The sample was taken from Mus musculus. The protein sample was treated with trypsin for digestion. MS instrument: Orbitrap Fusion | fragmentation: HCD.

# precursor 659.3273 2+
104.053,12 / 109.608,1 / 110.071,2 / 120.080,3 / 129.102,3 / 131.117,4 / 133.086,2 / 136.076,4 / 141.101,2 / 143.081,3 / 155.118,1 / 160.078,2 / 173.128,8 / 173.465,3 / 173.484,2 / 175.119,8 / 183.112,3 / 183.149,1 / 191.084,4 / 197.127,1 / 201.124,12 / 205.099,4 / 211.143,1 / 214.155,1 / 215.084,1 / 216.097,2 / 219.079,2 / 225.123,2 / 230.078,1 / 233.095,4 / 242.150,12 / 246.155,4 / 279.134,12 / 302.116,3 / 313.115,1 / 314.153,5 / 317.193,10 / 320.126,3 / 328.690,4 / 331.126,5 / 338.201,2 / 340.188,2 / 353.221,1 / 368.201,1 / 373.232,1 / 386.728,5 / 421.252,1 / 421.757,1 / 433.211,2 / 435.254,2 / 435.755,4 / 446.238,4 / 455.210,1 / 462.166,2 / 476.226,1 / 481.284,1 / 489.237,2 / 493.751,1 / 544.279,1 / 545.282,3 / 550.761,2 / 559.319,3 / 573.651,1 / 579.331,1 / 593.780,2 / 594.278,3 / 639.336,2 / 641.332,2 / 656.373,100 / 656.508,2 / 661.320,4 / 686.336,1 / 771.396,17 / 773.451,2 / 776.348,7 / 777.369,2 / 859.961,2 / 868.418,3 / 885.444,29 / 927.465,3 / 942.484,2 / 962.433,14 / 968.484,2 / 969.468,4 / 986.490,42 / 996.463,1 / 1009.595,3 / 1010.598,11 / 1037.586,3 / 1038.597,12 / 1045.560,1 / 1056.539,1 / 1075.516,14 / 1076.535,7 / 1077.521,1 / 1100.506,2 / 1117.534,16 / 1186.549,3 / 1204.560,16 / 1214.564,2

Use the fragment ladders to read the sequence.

A neutral mass of 1316.640 Da follows from the precursor at m/z 659.3273 with charge 2+.

The y ladder begins at 19.018 (water plus a proton) and is read from the C-terminus:
y1 175.119: +156.101 = R
y2 246.155: +71.036 = A
y3 317.193: +71.038 = A
y4 446.238: +129.045 = E
y5 559.319: +113.081 = L/I
y6 656.373: +97.054 = P
y7 771.396: +115.023 = D
y8 885.444: +114.048 = N
y9 986.490: +101.046 = T
y10 1117.534: +131.044 = M
y11 1204.560: +87.026 = S
Spacing between the final y ion and MH+: 113.09 = L/I

Reading from the N-terminal end, the b series starts at a proton (1.007):
b2 201.124: +200.117 = a mass that would fit L/I + S, or T + V
b4 433.211: +232.087 = a mass that would fit M + T

The matching sequence is LSMTNDPLEAAR, which has a calculated mass of 1316.639 Da. The steps do not tell L from I, so the letters chosen there are not shown by the ladders.

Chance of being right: 99%
Peaks accounted for: 104.053 is imm M; 143.081 is int(AA); 173.128 is a2; 175.119 is y1; 183.112 is b2-H2O; 183.149 is int(PL-CO); 191.084 is int(SM-CO); 201.124 is b2; 205.099 is int(MT-CO); 211.143 is int(PL); 215.084 is int(MT-H2O); 216.097 is int(TN); 219.079 is int(SM); 230.078 is int(ND); 233.095 is int(MT); 246.155 is y2; 302.116 is int(SMT-H2O); 313.115 is int(TND-H2O); 314.153 is b3-H2O; 317.193 is y3; 320.126 is int(SMT); 328.690 is y6^2; 331.126 is int(TND); 340.188 is int(PLE); 433.211 is b4; 446.238 is y4; 455.210 is int(DPLE); 462.166 is int(MTND); 493.751 is y9^2; 550.761 is y10-NH3^2; 559.319 is y5; 593.780 is y11-H2O^2; 594.278 is y11-NH3^2; 656.373 is y6; 771.396 is y7; 868.418 is y8-NH3; 885.444 is y8; 968.484 is y9-H2O; 969.468 is y9-NH3; 986.490 is y9; 1100.506 is y10-NH3; 1117.534 is y10; 1186.549 is y11-H2O; 1204.560 is y11